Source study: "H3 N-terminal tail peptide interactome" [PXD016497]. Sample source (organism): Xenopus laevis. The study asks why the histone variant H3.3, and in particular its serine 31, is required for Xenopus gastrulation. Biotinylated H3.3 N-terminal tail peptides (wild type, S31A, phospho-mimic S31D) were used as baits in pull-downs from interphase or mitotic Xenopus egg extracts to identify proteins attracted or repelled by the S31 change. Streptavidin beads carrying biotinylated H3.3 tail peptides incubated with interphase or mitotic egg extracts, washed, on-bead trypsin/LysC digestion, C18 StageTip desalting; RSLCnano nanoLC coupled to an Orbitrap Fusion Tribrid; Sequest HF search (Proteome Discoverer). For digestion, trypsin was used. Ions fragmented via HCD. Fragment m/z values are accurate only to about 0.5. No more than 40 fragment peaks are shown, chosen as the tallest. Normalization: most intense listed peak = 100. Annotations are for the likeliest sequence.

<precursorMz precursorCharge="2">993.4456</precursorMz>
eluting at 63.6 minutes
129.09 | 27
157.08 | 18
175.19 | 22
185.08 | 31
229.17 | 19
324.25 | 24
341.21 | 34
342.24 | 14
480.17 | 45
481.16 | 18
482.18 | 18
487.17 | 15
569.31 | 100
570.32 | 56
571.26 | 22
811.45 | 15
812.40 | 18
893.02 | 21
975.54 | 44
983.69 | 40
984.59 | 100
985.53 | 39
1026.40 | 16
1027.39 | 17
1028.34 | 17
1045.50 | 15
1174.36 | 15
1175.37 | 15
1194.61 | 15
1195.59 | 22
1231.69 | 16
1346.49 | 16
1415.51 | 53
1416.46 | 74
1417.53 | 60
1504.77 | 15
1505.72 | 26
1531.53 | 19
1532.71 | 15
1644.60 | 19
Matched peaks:
157.08  a2 or y1-18
175.19  y1
185.08  b2
324.25  b3-17
341.21  b3
482.18  y4
569.31  b5
811.45  b8
984.59  precursor-18^2+
1028.34  y9
1045.50  b10
1231.69  b11
1346.49  y12
1417.53  y13
1504.77  b14
Possible identities:
  ALRLDAGNFSWGSECCTR (confidence 0.90)
Mods: none; Molecular formula: C83H128N26O27S2; Error: -5.9 ppm; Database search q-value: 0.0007; Precursor neutral mass: 1984.877 Da; Order taken from the database: A1-L2, L4-D5, G7-N8, G12-E14, C15-T17